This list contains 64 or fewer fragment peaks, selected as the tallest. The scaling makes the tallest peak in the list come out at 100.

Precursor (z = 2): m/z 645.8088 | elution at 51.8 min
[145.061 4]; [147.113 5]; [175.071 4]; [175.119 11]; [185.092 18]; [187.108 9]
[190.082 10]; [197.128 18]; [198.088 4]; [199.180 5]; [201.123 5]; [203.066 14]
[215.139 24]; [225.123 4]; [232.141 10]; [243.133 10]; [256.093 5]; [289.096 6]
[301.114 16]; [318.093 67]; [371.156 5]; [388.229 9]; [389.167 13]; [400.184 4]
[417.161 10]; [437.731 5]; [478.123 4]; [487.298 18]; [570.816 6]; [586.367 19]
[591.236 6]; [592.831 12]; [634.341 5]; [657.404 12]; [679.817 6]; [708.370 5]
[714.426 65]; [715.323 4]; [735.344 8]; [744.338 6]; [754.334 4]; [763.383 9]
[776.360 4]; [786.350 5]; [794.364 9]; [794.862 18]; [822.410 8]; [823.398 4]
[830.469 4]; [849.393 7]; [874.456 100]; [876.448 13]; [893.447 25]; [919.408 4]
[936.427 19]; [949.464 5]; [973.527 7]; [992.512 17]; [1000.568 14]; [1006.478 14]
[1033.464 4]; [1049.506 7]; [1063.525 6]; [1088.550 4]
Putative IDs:
1. SDDVC(+57.02)GAVVNVR - 0.99
Mods: carbamidomethylation on C5
Monoisotopic mass: 1289.6034 Da
Precursor mass error: -0.3 ppm
Share of listed intensity explained: 47%
Cleavages seen: 9 of 11
Organism: Homo sapiens
Peak assignments:
[145.061 4] "unknown"; [147.113 5] "unknown"; [175.071 4] "a2"; [175.119 11] "y1"; [185.092 18] "unknown"; [187.108 9] "unknown"
[190.082 10] "unknown"; [197.128 18] "unknown"; [198.088 4] "unknown"; [199.180 5] "unknown"; [201.123 5] "unknown"; [203.066 14] "b2"
[215.139 24] "unknown"; [225.123 4] "unknown"; [232.141 10] "unknown"; [243.133 10] "unknown"; [256.093 5] "unknown"; [289.096 6] "internal C(+57.02)GA"
[301.114 16] "unknown"; [318.093 67] "b3"; [371.156 5] "unknown"; [388.229 9] "y3"; [389.167 13] "a4"; [400.184 4] "unknown"
[417.161 10] "b4"; [437.731 5] "y8²⁺"; [478.123 4] "unknown"; [487.298 18] "y4"; [570.816 6] "unknown"; [586.367 19] "y5"
[591.236 6] "unknown"; [592.831 12] "unknown"; [634.341 5] "unknown"; [657.404 12] "y6"; [679.817 6] "unknown"; [708.370 5] "unknown"
[714.426 65] "y7"; [715.323 4] "unknown"; [735.344 8] "unknown"; [744.338 6] "unknown"; [754.334 4] "unknown"; [763.383 9] "unknown"
[776.360 4] "unknown"; [786.350 5] "unknown"; [794.364 9] "unknown"; [794.862 18] "unknown"; [822.410 8] "unknown"; [823.398 4] "unknown"
[830.469 4] "unknown"; [849.393 7] "unknown"; [874.456 100] "y8"; [876.448 13] "unknown"; [893.447 25] "unknown"; [919.408 4] "unknown"
[936.427 19] "unknown"; [949.464 5] "unknown"; [973.527 7] "y9"; [992.512 17] "unknown"; [1000.568 14] "unknown"; [1006.478 14] "unknown"
[1033.464 4] "unknown"; [1049.506 7] "unknown"; [1063.525 6] "unknown"; [1088.550 4] "y10"

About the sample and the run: The sample originates from Homo sapiens. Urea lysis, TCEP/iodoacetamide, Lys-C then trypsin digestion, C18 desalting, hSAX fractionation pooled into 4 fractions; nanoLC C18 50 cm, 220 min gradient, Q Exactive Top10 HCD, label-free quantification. These are HCD spectra.